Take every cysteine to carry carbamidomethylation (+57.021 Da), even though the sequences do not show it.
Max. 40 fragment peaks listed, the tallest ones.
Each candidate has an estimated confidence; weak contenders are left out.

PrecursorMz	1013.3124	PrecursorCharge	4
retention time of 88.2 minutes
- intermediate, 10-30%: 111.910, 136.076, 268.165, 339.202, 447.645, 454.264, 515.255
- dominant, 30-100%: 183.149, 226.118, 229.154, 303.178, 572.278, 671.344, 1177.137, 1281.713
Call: VLNGLKETYNSLGVPIGATVQAIQAIKEVTASLVGPDAGR
Chance of being right: 0.60
Could also be: nothing close
Matched peaks:
* 572.278 = y6
* 1281.713 = y26++
* 303.178 = y3
* 671.344 = y7
* 136.076 = immonium Y
* 268.165 = int PIG
* 515.255 = y5
* 339.202 = int PIGA

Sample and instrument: The sample derives from Synechococcus elongatus PCC 7942 = FACHB-805. Enzymatic digestion was performed using trypsin. Source instrument: Q Exactive.